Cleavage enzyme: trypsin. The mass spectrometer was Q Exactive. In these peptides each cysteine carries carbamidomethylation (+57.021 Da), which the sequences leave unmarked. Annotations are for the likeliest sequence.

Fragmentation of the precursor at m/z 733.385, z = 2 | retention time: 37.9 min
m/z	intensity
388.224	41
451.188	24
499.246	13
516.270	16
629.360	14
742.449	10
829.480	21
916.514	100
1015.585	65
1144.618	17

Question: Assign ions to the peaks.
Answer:
ion	m/z
y4	388.224
y5	516.270
y6	629.360
y7	742.449
y8	829.480
y9	916.514
y10	1015.585
y11	1144.618
b4	451.188
y5-NH3	499.246

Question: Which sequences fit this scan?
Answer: SSFEVSSLLQGPSK
Match confidence: 99%
Lower-ranked matches: none close

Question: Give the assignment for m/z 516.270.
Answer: At m/z 516.270 the ion is y5, which denotes the last 5 residues (QGPSK), charge 1+.

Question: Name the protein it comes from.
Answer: Carboxyl-terminal-processing peptidase 1, chloroplastic (CTPA1, F4KHG6), residues 250 to 263; number of other genes with the same peptide: 2.

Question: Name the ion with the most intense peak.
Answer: The ion y9 accounts for m/z 916.514: the last 9 residues (SSLLQGPSK), charge 1+.

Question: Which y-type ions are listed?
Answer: y4, y5, y6, y7, y8, y9, y10 and y11.